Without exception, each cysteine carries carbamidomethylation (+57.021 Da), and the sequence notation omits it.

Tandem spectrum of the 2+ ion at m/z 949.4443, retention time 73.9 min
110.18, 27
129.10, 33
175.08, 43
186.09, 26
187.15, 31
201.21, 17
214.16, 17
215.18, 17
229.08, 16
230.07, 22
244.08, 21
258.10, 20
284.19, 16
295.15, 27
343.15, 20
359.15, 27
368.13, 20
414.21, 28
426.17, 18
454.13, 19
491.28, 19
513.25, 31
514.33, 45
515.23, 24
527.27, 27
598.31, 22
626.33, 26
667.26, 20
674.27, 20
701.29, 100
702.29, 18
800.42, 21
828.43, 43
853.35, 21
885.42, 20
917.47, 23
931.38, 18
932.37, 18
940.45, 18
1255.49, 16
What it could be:
#1 FKDHDFAAIADFDMVR (good, 85%)
Elemental formula: C86H124N22O25S; Calculated monoisotopic mass: 1896.8829 Da; Mass error: -4.6 ppm; Cleavages seen: 4 of 15; Neutral mass: 1896.874 Da; Order not fixed by the main ion series: F1-D5, F6-I9, A10-D11, F12-V15
Peak labels:
mz,ion
175.08,y1
667.26,y5
853.35,y7
1255.49,y11
258.10,b2-H2O
626.33,b5-NH3
514.33,b9-H2O++
940.45,p-H2O++
110.18,imm(H)

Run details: This sample is of Salmonella phage SPN3US origin. The sample: material: cells; medium: M9CA medium with glucose. Digested with trypsin. Note that the instrument was Orbitrap Fusion Lumos. The fragment scans are low resolution (about ±0.5 m/z).